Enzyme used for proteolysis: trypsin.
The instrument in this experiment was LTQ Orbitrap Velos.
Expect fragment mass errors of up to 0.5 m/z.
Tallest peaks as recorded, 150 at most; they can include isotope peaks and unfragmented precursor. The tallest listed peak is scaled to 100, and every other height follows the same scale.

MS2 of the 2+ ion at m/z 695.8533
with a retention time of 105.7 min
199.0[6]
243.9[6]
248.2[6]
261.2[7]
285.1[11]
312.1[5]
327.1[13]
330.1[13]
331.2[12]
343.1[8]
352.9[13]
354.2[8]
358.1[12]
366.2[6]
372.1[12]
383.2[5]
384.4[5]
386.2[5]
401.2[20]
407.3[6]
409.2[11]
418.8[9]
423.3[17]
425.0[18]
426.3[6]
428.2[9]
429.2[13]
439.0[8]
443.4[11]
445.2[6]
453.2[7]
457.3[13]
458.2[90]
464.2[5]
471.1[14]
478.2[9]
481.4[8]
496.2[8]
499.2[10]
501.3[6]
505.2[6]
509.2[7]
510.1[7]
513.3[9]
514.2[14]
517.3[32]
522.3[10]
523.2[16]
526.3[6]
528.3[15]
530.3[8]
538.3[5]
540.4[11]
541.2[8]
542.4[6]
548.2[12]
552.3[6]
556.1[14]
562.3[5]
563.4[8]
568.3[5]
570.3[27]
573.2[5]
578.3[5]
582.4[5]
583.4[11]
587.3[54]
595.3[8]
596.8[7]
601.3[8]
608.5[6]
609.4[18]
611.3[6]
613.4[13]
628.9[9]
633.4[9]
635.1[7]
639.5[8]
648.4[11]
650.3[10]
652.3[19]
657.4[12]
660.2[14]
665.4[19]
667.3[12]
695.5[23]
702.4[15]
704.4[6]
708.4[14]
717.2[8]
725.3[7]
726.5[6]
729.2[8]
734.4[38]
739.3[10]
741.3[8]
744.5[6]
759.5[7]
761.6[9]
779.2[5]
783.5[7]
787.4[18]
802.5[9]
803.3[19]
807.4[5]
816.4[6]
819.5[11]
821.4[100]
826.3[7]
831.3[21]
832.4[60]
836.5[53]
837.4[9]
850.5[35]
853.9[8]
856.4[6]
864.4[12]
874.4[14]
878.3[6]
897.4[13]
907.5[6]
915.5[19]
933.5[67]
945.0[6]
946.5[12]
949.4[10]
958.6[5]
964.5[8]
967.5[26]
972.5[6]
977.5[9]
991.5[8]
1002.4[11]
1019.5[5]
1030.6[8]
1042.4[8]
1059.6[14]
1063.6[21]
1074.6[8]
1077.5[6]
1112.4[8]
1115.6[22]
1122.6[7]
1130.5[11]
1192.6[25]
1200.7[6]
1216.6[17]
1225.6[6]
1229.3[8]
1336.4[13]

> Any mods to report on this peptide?
Nope.

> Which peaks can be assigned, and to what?
401.2: y3 +PER | 458.2: y4 +G | 587.3: y5 +E | 734.4: y6 +F | 821.4: y7 +S | 1063.6: y9 +EI | 1192.6: y10 +E | 596.8: y10(2+) | 457.3: b4 | 657.4: b6 +IS | 933.5: b8 +FE | 1216.6: b11 +GPE | 552.3: b5-H2O | 639.5: b6-H2O | 915.5: b8-H2O | 972.5: b9-H2O | 570.3: b5 or y5-NH3

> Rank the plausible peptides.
{"VVEEISFEGPER": "99%"}